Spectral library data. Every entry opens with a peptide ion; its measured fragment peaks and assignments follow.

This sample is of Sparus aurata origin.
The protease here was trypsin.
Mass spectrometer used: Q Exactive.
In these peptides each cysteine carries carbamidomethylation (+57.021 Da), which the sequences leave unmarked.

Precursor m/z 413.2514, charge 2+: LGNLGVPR
60.045   2
70.065   44 "imm P"
72.081   25 "imm V"
74.060   4
84.044   4
84.081   11
86.096   100 "imm L/I"
87.055   16 "imm N"
88.039   3
101.071   2
102.055   4
104.053   3
110.071   9
112.086   2 "imm R-NH3"
115.086   3
120.080   10
129.102   12
130.086   5
136.075   8
143.117   6 "a2"
147.112   10
155.080   2
159.091   2
167.081   1
169.133   2 "int(VP-CO)"
171.112   11 "b2"
172.070   2 "int(GN)"
175.118   9 "y1"
183.112   2
183.148   8
185.091   1
197.127   1 "int(VP)"
199.179   2
200.138   7 "int(NL-CO)"
207.112   2
211.143   4
218.148   2
223.154   2
228.133   2 "int(NL)"
237.138   3
240.133   3
255.143   10 "y2-NH3"
256.128   1
257.159   2 "a3"
258.143   2
272.170   11 "y2"
276.167   2
285.154   17 "b3"
311.169   2
325.148   2
357.182   6
363.229   6
370.243   3
371.239   3 "y3"
376.216   2
424.217   2
428.259   35 "y4"
473.268   3
515.317   2
541.342   9 "y5"
616.304   5
655.384   5 "y6"
695.378   5 "y7-NH3"
712.405   12 "y7"
Reliability: 99%